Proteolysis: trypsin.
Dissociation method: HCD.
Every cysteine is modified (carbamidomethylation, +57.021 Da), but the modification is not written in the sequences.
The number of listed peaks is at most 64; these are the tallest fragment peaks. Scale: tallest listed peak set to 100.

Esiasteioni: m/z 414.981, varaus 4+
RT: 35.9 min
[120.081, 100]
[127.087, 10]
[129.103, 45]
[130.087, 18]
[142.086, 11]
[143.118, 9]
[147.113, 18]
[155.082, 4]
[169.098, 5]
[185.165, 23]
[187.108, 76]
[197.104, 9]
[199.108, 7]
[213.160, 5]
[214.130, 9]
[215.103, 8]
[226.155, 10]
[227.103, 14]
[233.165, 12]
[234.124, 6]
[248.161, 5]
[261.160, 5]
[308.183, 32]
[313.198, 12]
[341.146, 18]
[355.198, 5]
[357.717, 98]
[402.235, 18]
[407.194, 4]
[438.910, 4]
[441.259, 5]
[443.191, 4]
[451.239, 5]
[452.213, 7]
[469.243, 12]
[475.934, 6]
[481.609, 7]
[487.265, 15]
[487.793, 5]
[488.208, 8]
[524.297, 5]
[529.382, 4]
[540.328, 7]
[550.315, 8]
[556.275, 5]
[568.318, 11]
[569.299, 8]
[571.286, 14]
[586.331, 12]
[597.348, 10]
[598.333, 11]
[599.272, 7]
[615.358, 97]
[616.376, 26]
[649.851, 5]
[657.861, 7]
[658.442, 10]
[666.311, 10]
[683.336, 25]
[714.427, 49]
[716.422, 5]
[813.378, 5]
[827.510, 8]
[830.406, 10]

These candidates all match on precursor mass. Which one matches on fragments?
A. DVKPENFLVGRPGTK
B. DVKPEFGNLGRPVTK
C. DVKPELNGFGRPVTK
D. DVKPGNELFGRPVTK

Best fit: A

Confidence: almost certain
Ions assigned: 120.081 [immonium F]; 357.717 [y7(2+)]; 615.358 [y6]; 187.108 [a2]; 714.427 [y7]; 129.103 [y1-18]; 308.183 [y6(2+)]; 683.336 [b6]; 185.165 [int. LV-28]; 402.235 [y4]; 341.146 [int. PEN]; 147.113 [y1]; 130.087 [y1-17]; 227.103 [int. PE]; 313.198 [int. VGR]; 233.165 [int. FL-28]; 469.243 [int. KPEN]; 598.333 [y6-17]; 597.348 [y6-18]; 666.311 [b6-17]; 830.406 [b7]; 127.087 [int. PG-28]; 226.155 [int. KP]; 214.130 [int. GR]; 569.299 [b5]; 215.103 [b2]; 827.510 [y8]; 199.108 [int. PE-28]; 540.328 [y5-18]; 481.609 [y13(3+)]; 657.861 [y12(2+)]; 487.793 [y9(2+)]; 355.198 [int. KPE]; 261.160 [int. FL]; 213.160 [int. LV]; 248.161 [y2]; 813.378 [b7-17]; 407.194 [b7-17(2+)]; 438.910 [y12(3+)]; 155.082 [int. PG]